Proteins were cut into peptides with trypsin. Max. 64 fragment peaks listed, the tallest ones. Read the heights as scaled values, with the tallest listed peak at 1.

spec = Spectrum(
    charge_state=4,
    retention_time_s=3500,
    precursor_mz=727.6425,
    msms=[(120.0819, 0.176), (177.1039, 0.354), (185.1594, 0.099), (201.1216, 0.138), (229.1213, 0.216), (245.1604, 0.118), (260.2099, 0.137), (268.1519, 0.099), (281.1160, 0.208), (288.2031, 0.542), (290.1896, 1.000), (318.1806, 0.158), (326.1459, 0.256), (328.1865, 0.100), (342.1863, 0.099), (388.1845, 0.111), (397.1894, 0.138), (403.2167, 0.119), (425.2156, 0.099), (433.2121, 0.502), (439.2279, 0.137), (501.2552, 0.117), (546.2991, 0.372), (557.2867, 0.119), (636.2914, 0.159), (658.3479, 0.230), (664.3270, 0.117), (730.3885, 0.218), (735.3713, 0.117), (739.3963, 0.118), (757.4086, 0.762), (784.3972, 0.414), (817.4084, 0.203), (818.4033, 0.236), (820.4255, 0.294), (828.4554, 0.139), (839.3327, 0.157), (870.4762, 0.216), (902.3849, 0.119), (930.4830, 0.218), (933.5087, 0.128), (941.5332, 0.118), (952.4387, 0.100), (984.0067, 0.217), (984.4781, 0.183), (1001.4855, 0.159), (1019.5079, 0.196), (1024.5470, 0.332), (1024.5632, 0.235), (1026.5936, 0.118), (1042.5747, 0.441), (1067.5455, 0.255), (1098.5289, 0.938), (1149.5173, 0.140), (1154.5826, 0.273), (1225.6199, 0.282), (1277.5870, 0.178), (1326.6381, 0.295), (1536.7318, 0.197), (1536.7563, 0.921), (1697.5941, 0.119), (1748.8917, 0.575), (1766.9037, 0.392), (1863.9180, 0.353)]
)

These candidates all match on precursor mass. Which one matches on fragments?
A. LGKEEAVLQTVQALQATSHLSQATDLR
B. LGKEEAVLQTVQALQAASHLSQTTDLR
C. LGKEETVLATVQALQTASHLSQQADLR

LGKEETVLATVQALQTASHLSQQADLR, candidate C. Ion matches (b and y): 2 for A, 4 for B and 16 for C.

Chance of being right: 99%
What each peak is: 229.1213 y4-17^2; 288.2031 y2; 557.2867 b5; 658.3479 b6; 730.3885 y6; 739.3963 b7-18; 757.4086 b7; 784.3972 y14^2; 817.4084 y7; 870.4762 b8; 930.4830 y8; 933.5087 y17^2; 941.5332 b9; 984.0067 y18^2; 1024.5632 b10-18; 1042.5747 b10; 1067.5455 y9; 1154.5826 y10; 1225.6199 y11; 1748.8917 y16-18; 1766.9037 y16